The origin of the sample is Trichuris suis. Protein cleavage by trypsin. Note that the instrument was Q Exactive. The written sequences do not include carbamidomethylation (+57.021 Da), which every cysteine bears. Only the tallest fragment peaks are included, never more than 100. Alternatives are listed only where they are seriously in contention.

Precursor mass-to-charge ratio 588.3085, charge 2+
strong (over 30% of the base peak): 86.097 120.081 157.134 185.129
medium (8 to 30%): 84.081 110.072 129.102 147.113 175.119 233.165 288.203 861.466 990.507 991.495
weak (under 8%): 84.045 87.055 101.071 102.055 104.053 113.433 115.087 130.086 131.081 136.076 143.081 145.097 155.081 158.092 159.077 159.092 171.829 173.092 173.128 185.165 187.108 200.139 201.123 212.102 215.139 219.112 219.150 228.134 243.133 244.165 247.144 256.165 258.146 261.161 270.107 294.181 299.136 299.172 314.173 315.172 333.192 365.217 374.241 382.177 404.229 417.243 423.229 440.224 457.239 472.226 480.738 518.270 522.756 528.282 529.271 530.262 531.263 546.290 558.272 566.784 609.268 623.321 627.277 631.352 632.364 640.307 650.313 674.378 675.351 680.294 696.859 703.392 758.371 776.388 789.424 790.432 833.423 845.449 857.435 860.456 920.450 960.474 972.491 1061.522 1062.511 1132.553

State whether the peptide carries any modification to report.
No, none to report.

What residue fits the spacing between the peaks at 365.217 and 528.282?
Peak-to-peak difference 163.065; matches tyrosine (Y), residue mass 163.063.

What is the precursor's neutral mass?
Mass (neutral) 1174.602 Da, computed as (m/z − 1.00728) × 2.

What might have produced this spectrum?
LAASGTFYAFK [firm, 99%]

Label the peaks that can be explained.
84.08: imm(K-NH3) | 86.10: imm(L/I) | 115.09: int. AA-CO | 120.08: imm(F) | 129.10: y1-H2O | 130.09: y1-NH3 | 131.08: int. AS-CO | 136.08: imm(Y) | 143.08: int. AA | 147.11: y1 | 157.13: a2 | 159.08: int. AS | 185.13: b2 | 219.11: int. AF | 256.17: b3 | 294.18: y2 | 365.22: y3 | 382.18: int. FYA | 522.76: y10-H2O 2+ | 528.28: y4 | 675.35: y5 | 833.42: y7 | 920.45: y8 | 991.50: y9

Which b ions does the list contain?
b2 and b3.

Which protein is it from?
Uncharacterized protein (M514_00512, A0A085NRL3), residues 241 to 251 (other genes whose proteins hold it: 1).